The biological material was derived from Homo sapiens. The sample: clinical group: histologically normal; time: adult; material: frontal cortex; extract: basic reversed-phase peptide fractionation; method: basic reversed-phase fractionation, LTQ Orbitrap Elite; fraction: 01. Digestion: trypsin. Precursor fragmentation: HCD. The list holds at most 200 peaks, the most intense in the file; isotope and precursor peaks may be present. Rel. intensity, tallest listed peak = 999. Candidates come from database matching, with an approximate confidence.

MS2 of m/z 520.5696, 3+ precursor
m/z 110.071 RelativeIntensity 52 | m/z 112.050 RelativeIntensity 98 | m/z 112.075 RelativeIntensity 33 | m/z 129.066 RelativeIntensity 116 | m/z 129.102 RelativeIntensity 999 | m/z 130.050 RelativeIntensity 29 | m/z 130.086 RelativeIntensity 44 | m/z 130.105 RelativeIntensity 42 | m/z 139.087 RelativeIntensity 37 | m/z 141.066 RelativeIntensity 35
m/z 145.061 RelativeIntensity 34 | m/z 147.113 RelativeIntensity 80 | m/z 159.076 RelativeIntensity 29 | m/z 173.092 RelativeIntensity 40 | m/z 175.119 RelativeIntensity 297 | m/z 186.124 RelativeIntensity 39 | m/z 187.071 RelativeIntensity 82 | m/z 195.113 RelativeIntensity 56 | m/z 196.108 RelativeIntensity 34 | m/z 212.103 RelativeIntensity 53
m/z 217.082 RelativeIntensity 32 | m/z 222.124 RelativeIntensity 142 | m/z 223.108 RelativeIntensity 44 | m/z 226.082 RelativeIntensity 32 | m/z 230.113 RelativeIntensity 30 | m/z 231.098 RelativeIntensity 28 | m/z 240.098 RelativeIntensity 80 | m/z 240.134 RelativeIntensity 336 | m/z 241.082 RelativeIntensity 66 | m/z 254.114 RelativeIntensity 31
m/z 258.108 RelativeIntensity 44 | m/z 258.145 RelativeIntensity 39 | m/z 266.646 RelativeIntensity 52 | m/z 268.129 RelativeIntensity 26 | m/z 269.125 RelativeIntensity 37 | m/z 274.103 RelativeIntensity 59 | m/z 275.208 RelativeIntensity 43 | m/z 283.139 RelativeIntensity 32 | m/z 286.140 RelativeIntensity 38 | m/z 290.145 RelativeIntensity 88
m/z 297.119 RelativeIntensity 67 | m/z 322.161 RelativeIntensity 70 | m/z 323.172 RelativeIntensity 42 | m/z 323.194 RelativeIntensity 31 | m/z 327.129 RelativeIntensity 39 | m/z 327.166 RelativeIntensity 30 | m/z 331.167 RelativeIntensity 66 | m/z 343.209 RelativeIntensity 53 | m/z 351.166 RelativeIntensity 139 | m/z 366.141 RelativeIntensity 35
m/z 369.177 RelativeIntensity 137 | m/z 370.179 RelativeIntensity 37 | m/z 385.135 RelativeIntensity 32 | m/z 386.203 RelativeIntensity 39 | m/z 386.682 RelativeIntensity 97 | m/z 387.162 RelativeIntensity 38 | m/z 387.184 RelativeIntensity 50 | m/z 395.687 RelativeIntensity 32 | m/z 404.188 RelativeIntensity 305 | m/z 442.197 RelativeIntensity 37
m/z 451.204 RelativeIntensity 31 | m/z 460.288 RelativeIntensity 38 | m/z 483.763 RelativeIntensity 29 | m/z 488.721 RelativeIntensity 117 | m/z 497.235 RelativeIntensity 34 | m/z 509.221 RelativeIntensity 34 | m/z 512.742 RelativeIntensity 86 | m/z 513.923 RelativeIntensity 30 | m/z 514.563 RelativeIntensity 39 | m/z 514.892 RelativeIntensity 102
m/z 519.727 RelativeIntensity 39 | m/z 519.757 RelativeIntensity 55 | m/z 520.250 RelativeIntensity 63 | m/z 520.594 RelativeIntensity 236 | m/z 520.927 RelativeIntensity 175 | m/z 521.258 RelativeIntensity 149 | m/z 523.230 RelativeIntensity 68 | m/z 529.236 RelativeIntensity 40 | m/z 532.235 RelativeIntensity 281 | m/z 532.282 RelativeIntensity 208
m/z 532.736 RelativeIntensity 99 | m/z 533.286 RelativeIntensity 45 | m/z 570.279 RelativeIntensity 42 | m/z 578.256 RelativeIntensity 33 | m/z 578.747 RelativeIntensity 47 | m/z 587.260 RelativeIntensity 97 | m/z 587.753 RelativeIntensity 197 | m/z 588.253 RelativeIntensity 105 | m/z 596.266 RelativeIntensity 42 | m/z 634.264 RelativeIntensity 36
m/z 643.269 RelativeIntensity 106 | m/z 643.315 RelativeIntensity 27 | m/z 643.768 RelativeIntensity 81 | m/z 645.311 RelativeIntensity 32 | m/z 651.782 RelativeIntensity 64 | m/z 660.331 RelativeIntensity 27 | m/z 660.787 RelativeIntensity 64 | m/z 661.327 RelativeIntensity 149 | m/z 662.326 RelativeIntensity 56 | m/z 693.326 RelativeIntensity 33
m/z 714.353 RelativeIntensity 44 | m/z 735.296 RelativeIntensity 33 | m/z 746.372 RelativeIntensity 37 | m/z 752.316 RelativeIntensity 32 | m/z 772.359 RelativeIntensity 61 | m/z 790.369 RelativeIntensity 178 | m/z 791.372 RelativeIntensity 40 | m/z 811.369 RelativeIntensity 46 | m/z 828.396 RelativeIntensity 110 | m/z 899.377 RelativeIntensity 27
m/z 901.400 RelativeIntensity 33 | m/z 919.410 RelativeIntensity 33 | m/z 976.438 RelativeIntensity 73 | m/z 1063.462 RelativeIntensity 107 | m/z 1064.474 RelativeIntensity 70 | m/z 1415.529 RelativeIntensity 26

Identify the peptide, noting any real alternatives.
* [Gln->pyro-Glu]-QKEQSGEEEKNDR	0.99

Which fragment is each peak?
145.061 -> internal SG, 159.076 -> internal GE-CO, 175.119 -> y1+, 187.071 -> internal GE, 222.124 -> b2-H2O+, 223.108 -> b2-NH3+, 230.113 -> internal EQ-CO, 240.098 -> internal EQ-H2O, 240.134 -> b2+, 258.108 -> internal EQ, 258.145 -> internal KE, 266.646 -> y4++, 274.103 -> internal SGE, 290.145 -> y2+, 322.161 -> y5-H2O++, 331.167 -> y5++, 351.166 -> b3-H2O+, 369.177 -> b3+, 370.179 -> b3+ isotope, 386.203 -> internal KEQ, 386.682 -> y6-H2O++, 387.162 -> y3-NH3+, 387.184 -> y6-H2O++ isotope, 395.687 -> y6++, 404.188 -> y3+, 451.204 -> y7-H2O++, 488.721 -> y8++, 497.235 -> b4+, 514.563 -> prec-H2O+++, 514.892 -> prec-NH3+++, 523.230 -> y9-H2O++, 532.235 -> y9++, 532.282 -> y4+, 532.736 -> y9++ isotope, 533.286 -> y4+ isotope, 587.260 -> y10-H2O++, 587.753 -> y10-NH3++, 588.253 -> y10-NH3++ isotope, 596.266 -> y10++, 643.315 -> y5-H2O+, 651.782 -> y11-H2O++, 660.787 -> y11++, 661.327 -> y5+, 662.326 -> y5+ isotope, 752.316 -> b7-H2O+, 772.359 -> y6-H2O+, 790.369 -> y6+, 791.372 -> y6+ isotope, 899.377 -> b8+, 901.400 -> y7-H2O+, 919.410 -> y7+, 976.438 -> y8+, 1063.462 -> y9+, 1064.474 -> y9+ isotope

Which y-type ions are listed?
y1, y2, y3, y4, y5, y6, y7, y8, y9, y10 and y11.

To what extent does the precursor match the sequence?
From the calculated m/z, 520.5693, an error of +0.7 ppm follows.

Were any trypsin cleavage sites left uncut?
Cleavage did not occur after K2 and K10; the total is 2.